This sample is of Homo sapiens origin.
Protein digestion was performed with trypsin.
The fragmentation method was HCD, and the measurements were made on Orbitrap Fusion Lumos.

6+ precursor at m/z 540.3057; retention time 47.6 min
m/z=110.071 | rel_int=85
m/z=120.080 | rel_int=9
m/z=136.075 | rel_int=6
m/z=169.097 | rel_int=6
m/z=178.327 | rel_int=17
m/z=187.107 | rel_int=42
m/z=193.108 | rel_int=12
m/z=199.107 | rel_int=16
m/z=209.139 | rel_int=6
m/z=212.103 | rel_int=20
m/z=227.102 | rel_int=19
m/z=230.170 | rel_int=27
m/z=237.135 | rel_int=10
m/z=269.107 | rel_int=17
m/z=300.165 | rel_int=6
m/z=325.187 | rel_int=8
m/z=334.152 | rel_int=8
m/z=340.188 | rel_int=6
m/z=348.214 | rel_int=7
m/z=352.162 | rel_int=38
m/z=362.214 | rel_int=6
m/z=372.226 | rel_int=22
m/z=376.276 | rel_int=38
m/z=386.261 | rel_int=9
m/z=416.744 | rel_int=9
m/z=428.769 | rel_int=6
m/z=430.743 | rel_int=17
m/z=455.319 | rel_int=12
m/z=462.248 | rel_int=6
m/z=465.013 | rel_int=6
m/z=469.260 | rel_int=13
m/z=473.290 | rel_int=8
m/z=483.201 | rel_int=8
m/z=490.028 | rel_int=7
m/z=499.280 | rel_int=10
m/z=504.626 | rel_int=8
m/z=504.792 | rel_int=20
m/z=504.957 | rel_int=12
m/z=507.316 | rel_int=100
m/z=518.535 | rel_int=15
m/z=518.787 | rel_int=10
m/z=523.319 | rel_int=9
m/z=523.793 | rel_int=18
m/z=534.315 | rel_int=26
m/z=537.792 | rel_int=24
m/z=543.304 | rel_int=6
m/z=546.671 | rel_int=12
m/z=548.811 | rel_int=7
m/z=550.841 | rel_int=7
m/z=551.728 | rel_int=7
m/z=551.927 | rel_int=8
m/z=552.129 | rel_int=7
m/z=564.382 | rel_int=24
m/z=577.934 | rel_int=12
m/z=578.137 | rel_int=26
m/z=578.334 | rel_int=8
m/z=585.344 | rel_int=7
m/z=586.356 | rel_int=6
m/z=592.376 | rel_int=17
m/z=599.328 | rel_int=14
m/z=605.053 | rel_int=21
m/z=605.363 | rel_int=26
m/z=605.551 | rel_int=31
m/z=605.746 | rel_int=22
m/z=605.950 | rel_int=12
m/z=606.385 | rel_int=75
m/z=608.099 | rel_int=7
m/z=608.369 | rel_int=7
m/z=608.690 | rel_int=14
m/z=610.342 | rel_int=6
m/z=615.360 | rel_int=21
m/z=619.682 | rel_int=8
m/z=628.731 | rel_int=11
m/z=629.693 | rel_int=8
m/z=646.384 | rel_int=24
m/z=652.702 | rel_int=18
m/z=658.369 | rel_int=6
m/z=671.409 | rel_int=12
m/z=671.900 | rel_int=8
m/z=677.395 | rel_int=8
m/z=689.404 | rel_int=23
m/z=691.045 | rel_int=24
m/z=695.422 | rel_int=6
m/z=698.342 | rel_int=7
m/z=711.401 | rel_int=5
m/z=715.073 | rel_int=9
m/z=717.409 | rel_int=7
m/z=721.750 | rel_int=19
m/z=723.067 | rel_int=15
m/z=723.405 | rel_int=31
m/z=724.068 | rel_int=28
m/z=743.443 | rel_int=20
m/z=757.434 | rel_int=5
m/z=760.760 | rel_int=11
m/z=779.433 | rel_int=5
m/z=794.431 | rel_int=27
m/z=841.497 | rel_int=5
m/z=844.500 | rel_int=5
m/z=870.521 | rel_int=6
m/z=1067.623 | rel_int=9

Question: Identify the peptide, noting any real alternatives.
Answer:
  DVHMPK[TMT6plex]HPELADK[TMT6plex]NVPNLHVMK[TMT6plex] (high, 99%)

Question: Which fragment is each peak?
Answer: 110.071: H immonium; 187.107: a2; 199.107: internal PE-CO; 209.139: internal VH-CO; 212.103: internal PN; 227.102: internal PE; 230.170: intact tag; 237.135: internal VH; 269.107: internal HM; 325.187: internal PNL; 334.152: b3-H2O; 340.188: internal PEL; 352.162: b3; 372.226: y4 2+; 376.276: y1; 428.769: y5 2+; 455.319: internal PK[TMT6plex]; 462.248: internal PNLH; 469.260: b6 2+; 473.290: internal DK[TMT6plex]; 483.201: b4; 504.626: y20 6+; 504.792: y20 6+ isotope; 504.957: y20 6+ 2nd isotope; 507.316: y2; 534.315: y7 2+; 537.792: b7 2+; 546.671: y10 3+; 586.356: internal MPK[TMT6plex]; 592.376: internal PK[TMT6plex]H; 606.385: y3; 608.690: y12 3+; 646.384: y13 3+; 658.369: internal ADK[TMT6plex]N; 689.404: y14 3+; 691.045: b14 3+; 721.750: y15 3+; 724.068: b15 3+; 743.443: y4; 794.431: b17 3+; 1067.623: y7